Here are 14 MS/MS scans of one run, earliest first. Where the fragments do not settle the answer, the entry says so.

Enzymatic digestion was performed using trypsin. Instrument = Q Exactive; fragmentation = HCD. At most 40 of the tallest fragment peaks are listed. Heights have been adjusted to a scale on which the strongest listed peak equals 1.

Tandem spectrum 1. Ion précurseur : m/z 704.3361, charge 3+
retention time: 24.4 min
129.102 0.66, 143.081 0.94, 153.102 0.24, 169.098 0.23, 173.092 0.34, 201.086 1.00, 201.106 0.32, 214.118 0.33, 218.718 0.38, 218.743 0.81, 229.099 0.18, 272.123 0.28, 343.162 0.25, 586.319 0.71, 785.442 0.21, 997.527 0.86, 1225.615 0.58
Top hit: AAAEAEEDVPMPDAKPAAAEK
Reliability: strong
Calculated monoisotopic mass: 2109.9888 Da
Bonds covered: 7 of 20
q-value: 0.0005
Annotation: y6 at 586.319 | y8 at 785.442 | y10 at 997.527 | y12 at 1225.615 | b2 at 143.081 | b3 at 214.118 | b4 at 343.162 | y1-H2O at 129.102 | y4-NH3²⁺ at 201.106 | PA internal at 169.098 | AE-CO internal at 173.092 | AE internal at 201.086 | PM internal at 229.099 | AAE internal at 272.123

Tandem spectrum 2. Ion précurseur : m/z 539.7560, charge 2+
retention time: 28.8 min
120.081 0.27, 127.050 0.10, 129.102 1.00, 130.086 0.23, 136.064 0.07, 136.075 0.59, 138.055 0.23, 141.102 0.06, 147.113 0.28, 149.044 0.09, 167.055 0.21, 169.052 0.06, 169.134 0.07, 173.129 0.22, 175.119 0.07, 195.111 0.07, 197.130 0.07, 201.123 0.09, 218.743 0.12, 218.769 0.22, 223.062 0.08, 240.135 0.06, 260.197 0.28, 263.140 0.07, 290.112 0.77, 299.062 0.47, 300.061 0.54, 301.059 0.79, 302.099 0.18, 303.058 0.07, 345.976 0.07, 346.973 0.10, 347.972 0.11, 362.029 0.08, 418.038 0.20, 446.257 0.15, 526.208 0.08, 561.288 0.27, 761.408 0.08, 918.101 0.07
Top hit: unknown

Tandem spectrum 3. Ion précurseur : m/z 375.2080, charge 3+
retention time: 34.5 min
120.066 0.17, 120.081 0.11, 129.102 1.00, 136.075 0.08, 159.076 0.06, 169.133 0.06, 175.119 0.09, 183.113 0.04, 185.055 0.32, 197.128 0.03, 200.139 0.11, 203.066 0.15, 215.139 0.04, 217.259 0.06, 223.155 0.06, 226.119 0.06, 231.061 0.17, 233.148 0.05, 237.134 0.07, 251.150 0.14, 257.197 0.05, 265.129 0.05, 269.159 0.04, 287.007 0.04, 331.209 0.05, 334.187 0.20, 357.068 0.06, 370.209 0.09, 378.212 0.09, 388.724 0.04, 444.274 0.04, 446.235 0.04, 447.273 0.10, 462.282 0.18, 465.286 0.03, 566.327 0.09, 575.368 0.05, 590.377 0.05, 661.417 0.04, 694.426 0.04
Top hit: unassigned

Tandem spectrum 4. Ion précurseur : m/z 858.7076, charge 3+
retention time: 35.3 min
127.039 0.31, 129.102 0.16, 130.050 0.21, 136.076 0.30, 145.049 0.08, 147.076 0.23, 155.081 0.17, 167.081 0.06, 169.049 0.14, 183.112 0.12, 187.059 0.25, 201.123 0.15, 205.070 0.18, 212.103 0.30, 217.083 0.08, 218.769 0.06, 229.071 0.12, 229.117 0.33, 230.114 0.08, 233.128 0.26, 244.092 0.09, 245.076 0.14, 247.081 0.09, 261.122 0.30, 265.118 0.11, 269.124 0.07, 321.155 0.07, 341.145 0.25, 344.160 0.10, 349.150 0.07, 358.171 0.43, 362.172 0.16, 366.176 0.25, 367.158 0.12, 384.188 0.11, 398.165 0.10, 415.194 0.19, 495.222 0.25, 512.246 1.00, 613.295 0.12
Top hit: LDESEYDEKVEYSNPYTPGPNQ
Reliability: strong
Calculated monoisotopic mass: 2573.1082 Da
Bonds covered: 7 of 21
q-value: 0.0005
Annotation: y1 at 147.076 | y2 at 261.122 | y3 at 358.171 | y4 at 415.194 | y5 at 512.246 | y6 at 613.295 | b2 at 229.117 | y1-NH3 at 130.050 | y2-NH3 at 244.092 | y3-NH3 at 341.145 | y4-NH3 at 398.165 | y5-NH3 at 495.222 | a2 at 201.123 | PG internal at 155.081 | NP internal at 212.103 | ES internal at 217.083 | DE internal at 245.076 | YT internal at 265.118 | GPN internal at 269.124 | PYT-H2O internal at 344.160 | PYT internal at 362.172 | PGPN internal at 366.176 | Imm-Y at 136.076

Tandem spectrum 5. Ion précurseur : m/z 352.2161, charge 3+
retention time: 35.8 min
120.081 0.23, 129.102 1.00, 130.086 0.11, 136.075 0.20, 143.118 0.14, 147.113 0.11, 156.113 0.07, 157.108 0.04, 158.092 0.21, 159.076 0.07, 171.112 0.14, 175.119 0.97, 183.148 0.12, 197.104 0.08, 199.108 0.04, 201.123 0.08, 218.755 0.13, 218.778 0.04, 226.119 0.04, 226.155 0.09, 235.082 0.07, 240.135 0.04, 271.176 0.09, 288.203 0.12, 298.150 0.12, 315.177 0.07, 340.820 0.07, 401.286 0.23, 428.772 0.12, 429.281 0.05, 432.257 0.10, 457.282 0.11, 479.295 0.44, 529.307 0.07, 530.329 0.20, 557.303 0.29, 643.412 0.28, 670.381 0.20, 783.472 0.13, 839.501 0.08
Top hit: ASRLLELPR
Reliability: moderate
Annotation: y1 at 175.119 | b2 at 159.076 | b3 at 315.177 | b3²⁺ at 158.092 | b5²⁺ at 271.176 | b6 at 670.381 | b7 at 783.472 | y1-H2O at 157.108 | b3-NH3 at 298.150 | b8-NH3²⁺ at 432.257

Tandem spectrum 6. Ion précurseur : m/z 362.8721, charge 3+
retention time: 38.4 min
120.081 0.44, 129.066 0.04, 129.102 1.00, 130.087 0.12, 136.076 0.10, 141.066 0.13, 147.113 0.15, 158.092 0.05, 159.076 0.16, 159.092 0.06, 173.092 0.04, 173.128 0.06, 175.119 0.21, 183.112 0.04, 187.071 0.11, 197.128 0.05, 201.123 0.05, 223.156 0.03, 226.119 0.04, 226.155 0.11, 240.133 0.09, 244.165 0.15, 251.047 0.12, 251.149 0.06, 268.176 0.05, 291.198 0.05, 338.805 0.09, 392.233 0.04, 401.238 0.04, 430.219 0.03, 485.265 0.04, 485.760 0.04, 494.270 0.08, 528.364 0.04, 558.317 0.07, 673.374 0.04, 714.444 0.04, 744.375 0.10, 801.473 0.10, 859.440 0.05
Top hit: VGESWRKPK
Reliability: strong
Calculated monoisotopic mass: 1085.5982 Da
Bonds covered: 6 of 8
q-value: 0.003
Annotation: y1 at 147.113 | y2 at 244.165 | y4 at 528.364 | y5 at 714.444 | y6 at 801.473 | y6²⁺ at 401.238 | y8²⁺ at 494.270 | y1-NH3 at 130.087 | y2-H2O at 226.155 | y6-H2O²⁺ at 392.233 | y8-H2O²⁺ at 485.265 | y8-NH3²⁺ at 485.760 | a2 at 129.102 | GE-CO internal at 159.076 | GE internal at 187.071 | SWR internal at 430.219 | SWRK internal at 558.317 | Imm-W at 159.092

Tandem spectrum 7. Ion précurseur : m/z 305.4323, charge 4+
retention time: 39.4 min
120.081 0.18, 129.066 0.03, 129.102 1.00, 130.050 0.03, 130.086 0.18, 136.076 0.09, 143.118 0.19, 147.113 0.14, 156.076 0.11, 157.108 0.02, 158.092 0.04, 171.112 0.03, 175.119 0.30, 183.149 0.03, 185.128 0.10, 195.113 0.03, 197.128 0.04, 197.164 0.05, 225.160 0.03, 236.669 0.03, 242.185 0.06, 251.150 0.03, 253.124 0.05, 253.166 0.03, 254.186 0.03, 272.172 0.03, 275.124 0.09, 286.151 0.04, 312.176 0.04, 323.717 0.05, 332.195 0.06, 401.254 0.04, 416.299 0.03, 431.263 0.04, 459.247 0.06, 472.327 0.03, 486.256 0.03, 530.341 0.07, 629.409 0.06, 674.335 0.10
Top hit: none found

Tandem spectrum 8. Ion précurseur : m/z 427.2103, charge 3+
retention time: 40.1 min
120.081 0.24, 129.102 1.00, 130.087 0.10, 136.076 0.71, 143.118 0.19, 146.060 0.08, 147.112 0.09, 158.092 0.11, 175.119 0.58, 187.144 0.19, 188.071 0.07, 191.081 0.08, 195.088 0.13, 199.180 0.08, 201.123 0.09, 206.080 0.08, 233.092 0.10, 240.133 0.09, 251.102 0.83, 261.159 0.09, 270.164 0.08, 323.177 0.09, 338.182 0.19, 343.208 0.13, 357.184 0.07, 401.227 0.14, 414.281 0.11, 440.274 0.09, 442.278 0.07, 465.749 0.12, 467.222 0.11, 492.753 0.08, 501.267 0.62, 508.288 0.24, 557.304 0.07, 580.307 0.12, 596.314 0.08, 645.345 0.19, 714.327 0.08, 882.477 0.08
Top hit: DLGADELIDYR
Reliability: weak
Annotation: y1 at 175.119 | y2 at 338.182 | b4 at 357.184 | b7 at 714.327 | y1-NH3 at 158.092 | a2 at 201.123 | Imm-Y at 136.076

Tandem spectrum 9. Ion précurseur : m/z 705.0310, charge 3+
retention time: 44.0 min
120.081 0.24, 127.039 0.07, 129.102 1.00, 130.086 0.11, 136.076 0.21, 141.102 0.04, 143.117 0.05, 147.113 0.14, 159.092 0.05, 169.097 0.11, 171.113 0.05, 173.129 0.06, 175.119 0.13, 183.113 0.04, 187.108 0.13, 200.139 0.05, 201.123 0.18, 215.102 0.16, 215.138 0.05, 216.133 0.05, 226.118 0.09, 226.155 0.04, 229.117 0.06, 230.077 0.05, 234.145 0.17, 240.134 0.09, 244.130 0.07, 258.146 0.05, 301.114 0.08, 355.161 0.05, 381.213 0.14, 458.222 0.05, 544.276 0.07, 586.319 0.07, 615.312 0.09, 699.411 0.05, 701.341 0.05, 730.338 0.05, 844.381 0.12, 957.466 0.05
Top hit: VDISGVKVDDKINDAYFSK
Reliability: very strong
Calculated monoisotopic mass: 2112.0739 Da
Bonds covered: 9 of 18
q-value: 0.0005
Annotation: y1 at 147.113 | y2 at 234.145 | y3 at 381.213 | y4 at 544.276 | y5 at 615.312 | y6 at 730.338 | y7 at 844.381 | y8 at 957.466 | b2 at 215.102 | y1-H2O at 129.102 | y1-NH3 at 130.086 | y2-H2O at 216.133 | a2 at 187.108 | IS-CO internal at 173.129 | IS-H2O internal at 183.113 | IS internal at 201.123 | DI internal at 229.117 | ND internal at 230.077 | ISG-H2O internal at 240.134 | DK internal at 244.130 | ISG internal at 258.146 | NDA internal at 301.114 | KVDD internal at 458.222 | Imm-F at 120.081 | Imm-Y at 136.076

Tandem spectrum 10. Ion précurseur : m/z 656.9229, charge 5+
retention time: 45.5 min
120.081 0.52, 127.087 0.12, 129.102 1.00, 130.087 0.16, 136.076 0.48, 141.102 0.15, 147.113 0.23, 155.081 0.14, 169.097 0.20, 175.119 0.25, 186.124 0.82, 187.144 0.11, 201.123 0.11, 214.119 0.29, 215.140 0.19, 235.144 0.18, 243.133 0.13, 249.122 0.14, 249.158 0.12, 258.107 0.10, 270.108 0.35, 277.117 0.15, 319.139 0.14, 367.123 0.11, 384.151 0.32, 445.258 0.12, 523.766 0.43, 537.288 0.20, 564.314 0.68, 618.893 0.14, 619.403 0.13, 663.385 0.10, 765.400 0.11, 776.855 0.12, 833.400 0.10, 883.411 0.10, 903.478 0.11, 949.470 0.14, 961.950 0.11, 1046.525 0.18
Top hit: unknown

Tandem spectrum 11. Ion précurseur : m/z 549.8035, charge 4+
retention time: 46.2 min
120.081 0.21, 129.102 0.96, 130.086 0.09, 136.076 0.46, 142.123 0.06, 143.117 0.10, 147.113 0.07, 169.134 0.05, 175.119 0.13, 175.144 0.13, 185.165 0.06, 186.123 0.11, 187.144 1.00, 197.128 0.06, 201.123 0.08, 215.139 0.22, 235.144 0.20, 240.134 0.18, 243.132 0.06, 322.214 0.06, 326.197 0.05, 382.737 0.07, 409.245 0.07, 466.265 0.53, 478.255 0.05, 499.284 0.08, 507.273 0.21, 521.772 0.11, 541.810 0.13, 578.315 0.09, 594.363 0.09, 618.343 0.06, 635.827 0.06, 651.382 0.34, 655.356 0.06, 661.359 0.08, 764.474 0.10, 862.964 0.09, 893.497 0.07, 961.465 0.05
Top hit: VASFGRETLQRAGLYSLATR
Reliability: very weak
Annotation: y1 at 175.119 | y18⁴⁺ at 507.273 | b6 at 618.343 | b3-H2O at 240.134 | a2 at 143.117 | Imm-F at 120.081 | Imm-Y at 136.076

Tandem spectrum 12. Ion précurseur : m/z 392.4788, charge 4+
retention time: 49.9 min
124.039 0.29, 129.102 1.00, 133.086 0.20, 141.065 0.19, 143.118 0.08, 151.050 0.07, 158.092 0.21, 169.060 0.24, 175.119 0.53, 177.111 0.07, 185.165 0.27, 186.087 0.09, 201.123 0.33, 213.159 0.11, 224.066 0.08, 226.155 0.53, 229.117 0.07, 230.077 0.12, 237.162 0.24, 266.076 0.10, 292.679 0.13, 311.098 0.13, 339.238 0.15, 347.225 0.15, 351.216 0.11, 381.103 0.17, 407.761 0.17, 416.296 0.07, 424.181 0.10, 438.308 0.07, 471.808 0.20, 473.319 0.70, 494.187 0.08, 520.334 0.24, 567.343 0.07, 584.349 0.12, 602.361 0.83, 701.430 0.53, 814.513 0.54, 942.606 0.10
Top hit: NANDLPKLVEGLKR
Reliability: very strong
Calculated monoisotopic mass: 1565.8889 Da
Bonds covered: 9 of 13
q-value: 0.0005
Annotation: y1 at 175.119 | y3 at 416.296 | y4 at 473.319 | y4²⁺ at 237.162 | y5 at 602.361 | y6 at 701.430 | y6²⁺ at 351.216 | y7 at 814.513 | y7²⁺ at 407.761 | y8 at 942.606 | y8²⁺ at 471.808 | y9²⁺ at 520.334 | y9³⁺ at 347.225 | b2 at 186.087 | y5-H2O at 584.349 | y5-H2O²⁺ at 292.679 | b2-NH3 at 169.060 | a2 at 158.092 | LV-CO internal at 185.165 | DL-CO internal at 201.123 | LV internal at 213.159 | PK internal at 226.155 | DL internal at 229.117 | ND internal at 230.077 | LPK internal at 339.238 | PKLV internal at 438.308

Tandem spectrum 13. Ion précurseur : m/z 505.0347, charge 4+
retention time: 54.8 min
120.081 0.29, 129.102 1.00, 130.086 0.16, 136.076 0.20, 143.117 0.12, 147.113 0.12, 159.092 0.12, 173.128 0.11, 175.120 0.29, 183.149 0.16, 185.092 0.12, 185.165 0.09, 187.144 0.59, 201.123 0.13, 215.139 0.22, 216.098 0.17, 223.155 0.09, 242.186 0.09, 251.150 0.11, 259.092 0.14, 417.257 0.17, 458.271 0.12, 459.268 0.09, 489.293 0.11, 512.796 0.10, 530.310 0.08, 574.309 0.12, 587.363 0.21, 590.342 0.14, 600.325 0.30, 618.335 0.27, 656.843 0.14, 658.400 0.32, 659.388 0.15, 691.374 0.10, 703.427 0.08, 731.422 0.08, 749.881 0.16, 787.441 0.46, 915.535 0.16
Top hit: unassigned

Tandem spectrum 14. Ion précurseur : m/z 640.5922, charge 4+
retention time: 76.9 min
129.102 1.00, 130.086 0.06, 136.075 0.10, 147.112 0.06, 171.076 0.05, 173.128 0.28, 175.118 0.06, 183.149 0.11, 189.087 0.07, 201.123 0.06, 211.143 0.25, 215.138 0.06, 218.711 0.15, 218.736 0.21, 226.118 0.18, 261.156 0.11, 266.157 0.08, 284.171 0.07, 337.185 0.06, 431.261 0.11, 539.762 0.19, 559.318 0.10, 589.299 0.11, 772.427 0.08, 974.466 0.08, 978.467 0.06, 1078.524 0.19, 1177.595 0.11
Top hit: GHRVEQIEEVPLVVSDNVQAVNK
Reliability: strong
Calculated monoisotopic mass: 2558.3453 Da
Bonds covered: 7 of 22
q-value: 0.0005
Annotation: y1 at 147.112 | y2 at 261.156 | y4 at 431.261 | y5 at 559.318 | y7 at 772.427 | b9 at 1078.524 | b9²⁺ at 539.762 | b10 at 1177.595 | b10²⁺ at 589.299 | y1-H2O at 129.102 | y1-NH3 at 130.086